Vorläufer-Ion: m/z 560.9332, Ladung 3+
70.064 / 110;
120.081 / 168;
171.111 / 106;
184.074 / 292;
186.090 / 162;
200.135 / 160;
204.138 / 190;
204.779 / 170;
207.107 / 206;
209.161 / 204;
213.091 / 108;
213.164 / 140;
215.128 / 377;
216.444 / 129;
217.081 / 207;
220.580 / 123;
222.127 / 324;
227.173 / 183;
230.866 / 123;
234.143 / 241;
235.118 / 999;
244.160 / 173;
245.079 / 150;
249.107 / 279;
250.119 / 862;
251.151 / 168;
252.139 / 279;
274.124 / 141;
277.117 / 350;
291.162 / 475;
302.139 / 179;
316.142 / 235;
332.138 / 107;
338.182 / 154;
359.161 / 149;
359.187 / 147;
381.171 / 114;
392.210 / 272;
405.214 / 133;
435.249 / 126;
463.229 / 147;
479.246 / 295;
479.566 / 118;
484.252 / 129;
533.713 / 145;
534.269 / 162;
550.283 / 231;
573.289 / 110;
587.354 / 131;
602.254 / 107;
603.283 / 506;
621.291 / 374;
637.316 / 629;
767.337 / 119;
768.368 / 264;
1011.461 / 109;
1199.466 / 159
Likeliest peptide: HPDLASFFESASTGSK
Match confidence: 99%
Modifications: none | Precursor mass error: -0.8 ppm | Explained intensity: 38% | Bonds covered: 11 of 15 | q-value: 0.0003 | Protein match: Fibrinogen alpha chain (FGA, A0ABI7Z0H7) | Position in protein: 552-567 | Taxon: Felis catus | Measured neutral mass: 1679.778 Da
Assignments:
234.143 y2
291.162 y3
392.210 y4
479.246 y5
550.283 y6
637.316 y7
235.118 b2
463.229 b4
534.269 b5
621.291 b6
768.368 b7
332.138 b3-H2O
603.283 b6-H2O
70.064 P immonium
120.081 F immonium

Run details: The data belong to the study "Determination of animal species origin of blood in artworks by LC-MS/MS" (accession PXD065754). Tryptic digestion (2 h, 25 °C, 50 mM NH4HCO3), C18 cleanup, dried; nanoLC on PepMap C18 trap and analytical column, formic acid water/acetonitrile gradient, ESI-Q-TOF MS/MS in positive mode, data-dependent top-10 fragmentation. Conditions of this sample: extract: tryptic peptide digest. Cleaved with trypsin. MS/MS acquired on timsTOF HT.